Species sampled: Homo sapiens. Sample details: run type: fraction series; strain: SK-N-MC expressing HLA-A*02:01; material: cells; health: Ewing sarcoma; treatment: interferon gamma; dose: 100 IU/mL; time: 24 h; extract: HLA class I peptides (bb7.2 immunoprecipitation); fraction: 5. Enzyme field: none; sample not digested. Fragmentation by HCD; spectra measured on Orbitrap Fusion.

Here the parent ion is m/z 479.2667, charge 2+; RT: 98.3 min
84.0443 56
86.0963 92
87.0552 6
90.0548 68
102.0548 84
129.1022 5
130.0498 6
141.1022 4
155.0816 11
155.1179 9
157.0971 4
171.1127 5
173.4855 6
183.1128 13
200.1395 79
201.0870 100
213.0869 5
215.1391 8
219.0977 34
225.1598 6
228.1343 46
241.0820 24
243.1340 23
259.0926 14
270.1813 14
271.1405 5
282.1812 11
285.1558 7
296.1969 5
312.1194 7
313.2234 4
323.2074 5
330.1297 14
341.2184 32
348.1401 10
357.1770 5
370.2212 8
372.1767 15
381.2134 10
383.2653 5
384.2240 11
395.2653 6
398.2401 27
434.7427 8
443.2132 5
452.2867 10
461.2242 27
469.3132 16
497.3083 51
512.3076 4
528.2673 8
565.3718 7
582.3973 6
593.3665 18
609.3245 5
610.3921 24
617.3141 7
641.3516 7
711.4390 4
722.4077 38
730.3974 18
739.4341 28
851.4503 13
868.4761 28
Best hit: NLLGVLEEA
Confidence: 0.99
Calculated monoisotopic mass: 956.5179 Da
Precursor mass error: +1.0 ppm
Bond coverage: 7 of 8
Neutral mass: 956.519 Da
Stretches of unproven order: N1-L2
Interpreted peaks:
y1 +A: 90.0548
y2 +E: 219.0977
y3 +E: 348.1401
y4 +L: 461.2242
y6 +GV: 617.3141
y7 +L: 730.3974
b2 +NL: 228.1343
b3 +L: 341.2184
b4 +G: 398.2401
b5 +V: 497.3083
b6 +L: 610.3921
b7 +E: 739.4341
b8 +E: 868.4761
y2-H2O: 201.0870
y3-H2O: 330.1297
y4-H2O: 443.2132
b3-H2O: 323.2074
b4-NH3: 381.2134
b6-NH3: 593.3665
b7-NH3: 722.4077
b8-NH3: 851.4503
a1: 87.0552
a2: 200.1395
a3: 313.2234
a5: 469.3132
a6: 582.3973
a7: 711.4390
internal-GV-CO: 129.1022
internal-GV: 157.0971
internal-LG: 171.1127
internal-LE-CO: 215.1391
internal-EE-H2O: 241.0820
internal-LE: 243.1340
internal-EE: 259.0926
internal-LGV: 270.1813
internal-LEE: 372.1767
internal-LLGV: 383.2653
imm. E-H2O: 84.0443
imm. L/I: 86.0963
imm. E: 102.0548